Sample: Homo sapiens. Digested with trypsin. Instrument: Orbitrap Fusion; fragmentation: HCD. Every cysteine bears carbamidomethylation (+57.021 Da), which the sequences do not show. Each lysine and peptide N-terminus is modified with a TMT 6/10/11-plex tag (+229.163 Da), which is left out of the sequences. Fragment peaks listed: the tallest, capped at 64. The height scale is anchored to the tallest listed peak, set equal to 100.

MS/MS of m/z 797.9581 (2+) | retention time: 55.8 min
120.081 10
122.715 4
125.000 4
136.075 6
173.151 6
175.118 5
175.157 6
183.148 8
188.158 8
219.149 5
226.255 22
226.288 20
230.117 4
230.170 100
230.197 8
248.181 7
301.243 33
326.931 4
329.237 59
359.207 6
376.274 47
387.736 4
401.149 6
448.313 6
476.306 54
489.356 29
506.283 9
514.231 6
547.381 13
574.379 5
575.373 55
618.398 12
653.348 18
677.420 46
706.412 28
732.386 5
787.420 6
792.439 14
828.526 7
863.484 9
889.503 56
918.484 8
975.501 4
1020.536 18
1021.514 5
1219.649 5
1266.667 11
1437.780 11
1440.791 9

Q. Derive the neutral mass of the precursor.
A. Mass (neutral) 1593.902 Da, computed as (m/z − 1.00728) × 2.

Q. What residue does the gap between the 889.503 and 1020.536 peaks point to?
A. The distance between the peaks is 131.033, which fits the residue mass of methionine (M), 131.040.

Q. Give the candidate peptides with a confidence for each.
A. VFVMPN[+0.9840]GMLK
Confidence in the match: 99%
Lower-ranked matches: -

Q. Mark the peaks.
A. 120.08 (imm F), 230.17 (cleaved tag), 301.24 (a1), 329.24 (b1), 376.27 (y1), 401.15 (internal MPN[+0.9840]G), 448.31 (a2), 476.31 (b2), 489.36 (y2), 514.23 (internal PN[+0.9840]GML), 547.38 (a3), 575.37 (b3), 677.42 (y4), 706.41 (b4), 792.44 (y5), 889.50 (y6), 918.48 (b6), 975.50 (b7), 1020.54 (y7), 1219.65 (b9), 1266.67 (y9)

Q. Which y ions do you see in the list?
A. y1, y2, y4, y5, y6, y7 and y9.

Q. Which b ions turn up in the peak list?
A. b1, b2, b3, b4, b6, b7 and b9.

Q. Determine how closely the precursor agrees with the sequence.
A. A theoretical m/z of 797.9587 puts the error at -0.7 ppm.